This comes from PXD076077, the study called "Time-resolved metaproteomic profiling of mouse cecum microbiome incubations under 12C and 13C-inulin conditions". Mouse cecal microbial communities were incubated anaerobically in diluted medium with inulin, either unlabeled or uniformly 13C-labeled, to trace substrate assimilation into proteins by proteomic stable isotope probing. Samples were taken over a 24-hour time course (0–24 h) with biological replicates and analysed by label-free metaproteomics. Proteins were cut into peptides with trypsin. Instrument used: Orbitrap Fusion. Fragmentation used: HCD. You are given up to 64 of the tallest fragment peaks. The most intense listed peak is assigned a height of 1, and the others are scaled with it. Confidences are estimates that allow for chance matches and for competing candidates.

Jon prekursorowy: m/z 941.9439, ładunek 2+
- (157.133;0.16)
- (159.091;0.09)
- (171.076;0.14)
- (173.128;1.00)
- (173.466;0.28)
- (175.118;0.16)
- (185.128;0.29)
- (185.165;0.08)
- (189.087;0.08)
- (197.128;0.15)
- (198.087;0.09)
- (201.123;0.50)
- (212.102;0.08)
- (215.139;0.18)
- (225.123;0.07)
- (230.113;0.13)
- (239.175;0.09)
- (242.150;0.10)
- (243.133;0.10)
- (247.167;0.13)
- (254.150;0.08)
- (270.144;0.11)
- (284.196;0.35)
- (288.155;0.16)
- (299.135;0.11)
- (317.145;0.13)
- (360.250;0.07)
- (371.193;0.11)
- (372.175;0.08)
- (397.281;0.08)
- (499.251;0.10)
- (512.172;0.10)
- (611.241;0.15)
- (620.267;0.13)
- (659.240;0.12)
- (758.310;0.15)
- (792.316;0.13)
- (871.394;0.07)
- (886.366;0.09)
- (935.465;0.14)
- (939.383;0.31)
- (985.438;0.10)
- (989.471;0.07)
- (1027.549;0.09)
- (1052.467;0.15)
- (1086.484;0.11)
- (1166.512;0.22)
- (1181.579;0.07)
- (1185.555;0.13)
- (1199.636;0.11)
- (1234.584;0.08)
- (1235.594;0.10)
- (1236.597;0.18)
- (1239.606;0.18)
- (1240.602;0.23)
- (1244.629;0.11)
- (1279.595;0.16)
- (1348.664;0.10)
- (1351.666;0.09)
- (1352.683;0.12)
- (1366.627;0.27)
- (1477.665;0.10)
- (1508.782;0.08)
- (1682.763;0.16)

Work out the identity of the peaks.
m/z 620.267: y5
m/z 792.316: y7 +GD
m/z 939.383: y8 +F
m/z 1052.467: y9 +I
m/z 1166.512: y10 +N
m/z 1279.595: y11 +L
m/z 1366.627: y12 +S
m/z 1682.763: y15 +STQ
m/z 201.123: b2 +TV
m/z 288.155: b3 +S
m/z 1477.665: y13-NH3
m/z 270.144: b3-H2O
m/z 371.193: b4-H2O
m/z 499.251: b5-H2O
m/z 173.128: a2
m/z 299.135: internal-STQ-H2O
m/z 317.145: internal-STQ

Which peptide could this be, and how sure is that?
TVSTQSLNIFGDHSDVY
Posterior probability: 0.99
Close rivals: none in contention

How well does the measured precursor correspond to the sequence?
The calculated m/z comes out at 941.9445, for an error of -0.7 ppm.

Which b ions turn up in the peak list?
b2 and b3.